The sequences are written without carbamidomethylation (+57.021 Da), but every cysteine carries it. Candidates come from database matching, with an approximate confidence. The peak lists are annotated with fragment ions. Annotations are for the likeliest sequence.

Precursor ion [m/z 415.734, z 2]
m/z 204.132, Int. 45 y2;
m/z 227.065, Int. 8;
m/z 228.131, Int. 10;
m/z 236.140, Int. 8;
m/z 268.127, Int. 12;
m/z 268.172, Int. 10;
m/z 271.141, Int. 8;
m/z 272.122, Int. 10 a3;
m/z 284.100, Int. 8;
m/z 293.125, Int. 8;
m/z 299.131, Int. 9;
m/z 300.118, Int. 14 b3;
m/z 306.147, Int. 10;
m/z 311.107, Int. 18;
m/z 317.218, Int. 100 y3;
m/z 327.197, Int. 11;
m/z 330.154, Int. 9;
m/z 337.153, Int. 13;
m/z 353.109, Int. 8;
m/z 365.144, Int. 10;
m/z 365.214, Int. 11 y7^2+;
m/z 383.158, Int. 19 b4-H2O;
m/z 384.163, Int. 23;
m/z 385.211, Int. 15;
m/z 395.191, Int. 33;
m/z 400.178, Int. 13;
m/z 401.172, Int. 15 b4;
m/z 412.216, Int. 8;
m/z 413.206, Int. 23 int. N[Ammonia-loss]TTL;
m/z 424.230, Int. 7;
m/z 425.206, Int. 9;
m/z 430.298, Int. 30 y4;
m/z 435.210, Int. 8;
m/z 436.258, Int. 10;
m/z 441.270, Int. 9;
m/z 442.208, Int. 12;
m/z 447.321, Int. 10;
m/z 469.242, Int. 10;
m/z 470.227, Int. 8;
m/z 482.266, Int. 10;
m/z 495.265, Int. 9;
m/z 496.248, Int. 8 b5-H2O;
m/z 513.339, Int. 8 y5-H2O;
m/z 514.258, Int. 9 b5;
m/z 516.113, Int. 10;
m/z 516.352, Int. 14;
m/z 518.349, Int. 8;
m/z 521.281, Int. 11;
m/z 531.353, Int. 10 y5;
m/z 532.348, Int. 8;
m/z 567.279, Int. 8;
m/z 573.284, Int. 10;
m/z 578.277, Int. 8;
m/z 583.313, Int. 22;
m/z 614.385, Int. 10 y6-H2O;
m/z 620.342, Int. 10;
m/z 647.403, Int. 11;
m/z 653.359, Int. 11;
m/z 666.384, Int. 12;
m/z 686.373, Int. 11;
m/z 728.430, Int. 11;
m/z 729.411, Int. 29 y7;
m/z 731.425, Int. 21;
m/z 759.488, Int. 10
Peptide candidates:
1. TN[Ammonia-loss]TTLLGK, probability 40%

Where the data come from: Source species: Flavobacterium johnsoniae. The sample: medium: CYE medium. The enzyme used for digestion was trypsin. Acquired on timsTOF Pro.